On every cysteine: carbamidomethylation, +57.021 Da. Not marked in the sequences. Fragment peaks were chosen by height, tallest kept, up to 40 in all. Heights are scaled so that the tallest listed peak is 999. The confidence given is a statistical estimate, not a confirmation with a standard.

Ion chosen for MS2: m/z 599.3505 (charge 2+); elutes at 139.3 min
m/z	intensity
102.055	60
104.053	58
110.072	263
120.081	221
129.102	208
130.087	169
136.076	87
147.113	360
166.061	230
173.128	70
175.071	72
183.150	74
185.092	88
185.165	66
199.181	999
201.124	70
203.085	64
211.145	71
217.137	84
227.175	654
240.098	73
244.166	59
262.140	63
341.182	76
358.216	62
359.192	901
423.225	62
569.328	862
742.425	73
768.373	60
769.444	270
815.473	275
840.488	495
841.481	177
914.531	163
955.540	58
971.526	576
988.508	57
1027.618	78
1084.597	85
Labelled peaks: 147.113 [y1]; 262.140 [y2]; 359.192 [y3]; 569.328 [y5]; 769.444 [y7]; 840.488 [y8]; 971.526 [y9]; 1084.597 [y10]; 227.175 [b2]; 358.216 [b3]; 129.102 [y1-H2O]; 130.087 [y1-NH3]; 341.182 [y3-H2O]; 199.181 [a2]; 173.128 [int(SI-CO)]; 183.150 [int(IP-CO)]; 201.124 [int(SI)]; 203.085 [int(MA)]; 211.145 [int(IP)]; 423.225 [int(PLPD)]; 104.053 [imm. M]
Best match: ILMASIPLPDK (very high, 99%)
PTMs: none | Monoisotopic mass: 1196.6839 Da | From protein: Purine nucleoside phosphorylase (PNP, P00491) | Residues whose order the peaks leave open: S5-I6, P7-L8

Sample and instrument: Species sampled: Homo sapiens. Sample details: method: Q Exactive, LC-MS/MS. Fragmentation type: HCD.